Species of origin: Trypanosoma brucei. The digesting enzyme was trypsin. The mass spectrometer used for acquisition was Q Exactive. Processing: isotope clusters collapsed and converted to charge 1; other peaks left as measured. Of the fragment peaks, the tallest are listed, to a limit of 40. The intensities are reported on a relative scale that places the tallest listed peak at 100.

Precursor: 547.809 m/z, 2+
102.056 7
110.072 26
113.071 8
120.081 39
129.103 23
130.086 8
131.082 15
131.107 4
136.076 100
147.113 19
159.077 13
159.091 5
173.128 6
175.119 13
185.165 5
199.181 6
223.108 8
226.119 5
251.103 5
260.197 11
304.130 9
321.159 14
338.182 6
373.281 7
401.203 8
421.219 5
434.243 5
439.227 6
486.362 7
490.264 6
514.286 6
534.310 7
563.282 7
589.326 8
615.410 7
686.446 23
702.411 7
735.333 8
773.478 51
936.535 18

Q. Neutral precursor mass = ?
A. Computed: 1093.603 Da. Method: (m/z − 1.00728) × 2.

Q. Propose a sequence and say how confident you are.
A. GTYSAELLLK
ID confidence: almost certain

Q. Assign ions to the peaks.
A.
  136.076 imm. Y
  773.478 y7
  129.103 y1-18
  686.446 y6
  147.113 y1
  936.535 y8
  131.082 a2
  159.077 b2
  260.197 y2
  304.130 b3-18
  223.108 int(YS-28)
  401.203 int(SAEL)
  130.086 y1-17
  486.362 y4
  373.281 y3
  102.056 imm. E
  615.410 y5
  251.103 int(YS)

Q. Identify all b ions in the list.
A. b2.

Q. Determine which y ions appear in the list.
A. y1, y2, y3, y4, y5, y6, y7 and y8.